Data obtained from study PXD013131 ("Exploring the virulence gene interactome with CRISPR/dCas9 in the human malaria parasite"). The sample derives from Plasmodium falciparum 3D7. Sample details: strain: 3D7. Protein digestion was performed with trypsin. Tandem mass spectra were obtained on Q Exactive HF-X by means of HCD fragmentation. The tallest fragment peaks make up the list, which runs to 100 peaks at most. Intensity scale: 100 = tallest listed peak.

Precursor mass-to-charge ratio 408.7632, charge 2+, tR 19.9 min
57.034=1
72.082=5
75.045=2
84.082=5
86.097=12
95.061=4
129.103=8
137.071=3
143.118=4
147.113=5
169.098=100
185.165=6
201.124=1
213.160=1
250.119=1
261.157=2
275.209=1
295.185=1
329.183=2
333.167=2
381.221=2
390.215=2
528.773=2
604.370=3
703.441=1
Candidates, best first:
#1 IVESIKK, 80%
#2 LVDITKK, 10%
More than one sequence is compatible with the scan.
Precursor neutral mass: 815.512 Da
Annotated peaks under the best match:
72.082,immonium V
84.082,immonium K-NH3
86.097,immonium L/I
129.103,y1-H2O
147.113,y1
185.165,a2
213.160,b2
275.209,y2
604.370,y5
703.441,y6